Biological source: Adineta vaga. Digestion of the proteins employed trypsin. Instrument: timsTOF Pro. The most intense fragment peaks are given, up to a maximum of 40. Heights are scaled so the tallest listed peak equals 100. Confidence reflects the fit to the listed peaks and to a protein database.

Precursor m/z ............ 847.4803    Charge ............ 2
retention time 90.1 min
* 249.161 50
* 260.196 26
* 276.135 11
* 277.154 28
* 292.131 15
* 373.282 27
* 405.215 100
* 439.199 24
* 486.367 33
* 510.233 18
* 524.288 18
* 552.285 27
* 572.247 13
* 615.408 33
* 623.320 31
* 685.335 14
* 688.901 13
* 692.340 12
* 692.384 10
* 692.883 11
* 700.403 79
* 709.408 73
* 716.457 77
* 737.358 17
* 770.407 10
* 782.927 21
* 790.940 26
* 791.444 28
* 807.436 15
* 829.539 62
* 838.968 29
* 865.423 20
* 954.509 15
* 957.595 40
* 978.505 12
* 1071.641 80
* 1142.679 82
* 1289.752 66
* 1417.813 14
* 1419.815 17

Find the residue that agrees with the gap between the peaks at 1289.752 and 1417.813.
The step is 128.061; glutamine (Q) has residue mass 128.059 and matches it.

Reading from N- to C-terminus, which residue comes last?
Lysine (K)

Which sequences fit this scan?
IYQFANQLTELILK, probability 99%

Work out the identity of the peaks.
a_2+: 249.16
y_2+: 260.20
int. QF: 276.14
b_2+: 277.15
int. YQ: 292.13
y_3+: 373.28
b_3+: 405.22
int. YQF: 439.20
y_4+: 486.37
int. YQFA: 510.23
a_4+: 524.29
b_4+: 552.29
y_5+: 615.41
b_5+: 623.32
y_12-H2O++: 700.40
y_12++: 709.41
y_6+: 716.46
b_6+: 737.36
y_13++: 790.94
y_13++ isotope: 791.44
y_7+: 829.54
precursor-NH3++: 838.97
b_7+: 865.42
y_8+: 957.60
b_8+: 978.51
y_9+: 1071.64
y_10+: 1142.68
y_11+: 1289.75
y_12+: 1417.81